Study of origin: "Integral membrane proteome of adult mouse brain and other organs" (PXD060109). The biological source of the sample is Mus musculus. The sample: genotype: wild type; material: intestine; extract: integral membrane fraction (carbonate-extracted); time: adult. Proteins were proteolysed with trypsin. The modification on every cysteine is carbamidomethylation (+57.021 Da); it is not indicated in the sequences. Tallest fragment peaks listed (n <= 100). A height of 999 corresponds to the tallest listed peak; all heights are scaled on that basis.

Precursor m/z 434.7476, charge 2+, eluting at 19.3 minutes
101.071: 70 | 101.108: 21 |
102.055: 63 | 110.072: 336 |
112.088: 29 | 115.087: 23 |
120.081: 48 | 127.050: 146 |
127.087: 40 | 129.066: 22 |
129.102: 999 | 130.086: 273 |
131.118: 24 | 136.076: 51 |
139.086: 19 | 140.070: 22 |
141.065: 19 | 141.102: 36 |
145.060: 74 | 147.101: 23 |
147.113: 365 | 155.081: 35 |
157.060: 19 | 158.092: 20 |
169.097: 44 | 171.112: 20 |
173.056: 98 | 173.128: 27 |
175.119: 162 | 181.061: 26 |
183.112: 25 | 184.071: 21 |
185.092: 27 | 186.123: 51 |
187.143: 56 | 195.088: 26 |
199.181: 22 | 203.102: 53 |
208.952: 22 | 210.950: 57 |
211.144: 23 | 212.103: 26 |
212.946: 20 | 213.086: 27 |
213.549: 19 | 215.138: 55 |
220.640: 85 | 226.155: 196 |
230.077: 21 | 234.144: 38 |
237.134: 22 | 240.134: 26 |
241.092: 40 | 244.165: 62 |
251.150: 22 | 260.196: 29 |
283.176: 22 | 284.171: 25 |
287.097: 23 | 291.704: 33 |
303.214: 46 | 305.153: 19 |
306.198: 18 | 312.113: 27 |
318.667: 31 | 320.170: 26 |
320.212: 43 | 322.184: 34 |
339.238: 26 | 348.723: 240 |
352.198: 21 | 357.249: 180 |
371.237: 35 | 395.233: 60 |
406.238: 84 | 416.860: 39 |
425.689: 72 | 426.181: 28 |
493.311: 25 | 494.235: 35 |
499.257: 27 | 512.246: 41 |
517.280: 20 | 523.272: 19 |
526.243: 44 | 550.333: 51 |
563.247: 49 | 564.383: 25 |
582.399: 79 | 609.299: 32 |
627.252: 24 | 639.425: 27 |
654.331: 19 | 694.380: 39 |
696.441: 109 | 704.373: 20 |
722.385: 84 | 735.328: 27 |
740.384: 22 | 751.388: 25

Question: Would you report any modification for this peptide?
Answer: No, none.

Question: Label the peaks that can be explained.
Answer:
  147.113 y1+ +K
  260.196 y2+ +L
  357.249 y3+ +P
  582.399 y5+ +PK
  291.704 y5++
  639.425 y6+ +G
  320.212 y6++
  696.441 y7+ +G
  348.723 y7++
  406.238 y8++ +D
  173.056 b2+ +GD
  230.077 b3+ +G
  287.097 b4+ +G
  512.246 b6+ +PK
  609.299 b7+ +P
  305.153 b7++
  722.385 b8+ +L
  129.102 y1-H2O+
  130.086 y1-NH3+
  339.238 y3-H2O+
  494.235 b6-H2O+
  704.373 b8-H2O+
  145.060 a2+
  212.103 int GGP
  283.176 int GPK
  101.108 imm. K

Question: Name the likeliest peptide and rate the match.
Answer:
1. GDGGPKPLK - 0.99

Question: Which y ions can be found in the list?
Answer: y1, y2, y3, y5, y6, y7 and y8.